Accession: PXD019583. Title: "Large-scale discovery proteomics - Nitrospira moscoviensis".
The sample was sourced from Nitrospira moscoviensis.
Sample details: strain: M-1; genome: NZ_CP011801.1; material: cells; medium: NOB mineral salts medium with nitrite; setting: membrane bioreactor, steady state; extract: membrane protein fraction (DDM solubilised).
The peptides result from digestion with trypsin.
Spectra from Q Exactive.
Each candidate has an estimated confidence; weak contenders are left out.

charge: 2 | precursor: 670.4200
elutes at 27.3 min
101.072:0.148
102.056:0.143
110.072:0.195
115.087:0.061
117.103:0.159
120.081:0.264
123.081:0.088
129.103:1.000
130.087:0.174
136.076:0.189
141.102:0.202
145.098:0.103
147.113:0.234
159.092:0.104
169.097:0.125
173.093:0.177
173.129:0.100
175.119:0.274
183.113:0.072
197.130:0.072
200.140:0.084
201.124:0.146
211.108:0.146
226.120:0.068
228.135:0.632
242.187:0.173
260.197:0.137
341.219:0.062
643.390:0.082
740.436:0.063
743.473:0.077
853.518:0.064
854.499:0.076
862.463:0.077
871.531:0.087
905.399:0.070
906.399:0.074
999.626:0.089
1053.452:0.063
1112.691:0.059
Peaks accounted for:
129.103: y1-H2O
228.135: b2
147.113: y1
130.087: y1-NH3
242.187: y2-H2O
101.072: Q immonium
211.108: b2-NH3
102.056: E immonium
260.197: y2
999.626: y9
871.531: y8
200.140: a2
743.473: y7
854.499: y8-NH3
853.518: y8-H2O
341.219: b3
1112.691: y10
First choice: VQIKQAVEALLK
P(correct): 99%
Competing matches: -
Modifications: none
Backbone bonds with an ion: 6 of 11
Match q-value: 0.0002
Source protein: Large ribosomal subunit protein uL23 (rplW, A0A0K2G9I7)
Position in protein: 39-50
Protein's organism: Nitrospira moscoviensis
Observed mass: 1338.825 Da
Residues whose order the peaks leave open: V1-Q2, A6-L10